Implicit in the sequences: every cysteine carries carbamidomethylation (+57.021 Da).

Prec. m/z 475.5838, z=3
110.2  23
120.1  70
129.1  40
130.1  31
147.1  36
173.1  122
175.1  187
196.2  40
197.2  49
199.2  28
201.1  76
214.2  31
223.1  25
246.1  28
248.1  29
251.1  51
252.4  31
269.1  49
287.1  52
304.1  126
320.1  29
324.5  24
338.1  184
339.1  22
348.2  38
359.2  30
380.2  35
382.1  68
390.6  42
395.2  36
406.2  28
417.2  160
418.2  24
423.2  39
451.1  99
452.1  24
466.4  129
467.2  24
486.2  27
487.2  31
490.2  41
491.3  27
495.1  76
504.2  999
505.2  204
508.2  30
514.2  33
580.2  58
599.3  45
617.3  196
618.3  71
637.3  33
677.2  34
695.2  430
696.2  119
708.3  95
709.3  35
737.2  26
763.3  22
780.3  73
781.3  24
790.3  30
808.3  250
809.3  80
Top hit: AEHIEDLLSLER
ID confidence: 0.99
Alternatives: nothing close
Mass error: -0.8 ppm; Explained intensity: 68%; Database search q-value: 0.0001; Protein match: BRMS1 transcriptional repressor (Brms1, Q9VYI2); Residues: 57-68; Organism: Drosophila melanogaster; Measured neutral mass: 1423.730 Da; Order not fixed by the main ion series: A1-E2
Assigned peaks: 504.2 -> y4 | 695.2 -> b6 | 808.3 -> b7 | 505.2 -> y4 isotope | 617.3 -> y5 | 175.1 -> y1 | 338.1 -> b3 | 417.2 -> y3 | 304.1 -> y2 | 173.1 -> a2 | 696.2 -> b6 isotope | 451.1 -> b4 | 809.3 -> b7 isotope | 201.1 -> b2 | 618.3 -> y5 isotope | 580.2 -> b5 | 287.1 -> y2-NH3 | 599.3 -> y5-H2O | 790.3 -> b7-H2O | 320.1 -> b3-H2O | 486.2 -> y4-H2O | 452.1 -> b4 isotope | 418.2 -> y3 isotope

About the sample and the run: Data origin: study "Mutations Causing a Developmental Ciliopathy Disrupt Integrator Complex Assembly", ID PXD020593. The study's record names Drosophila melanogaster and Homo sapiens. Recorded for this sample: strain: S2. Proteolysis: trypsin. Instrument: Orbitrap Fusion. Fragment tolerance: 0.5 m/z.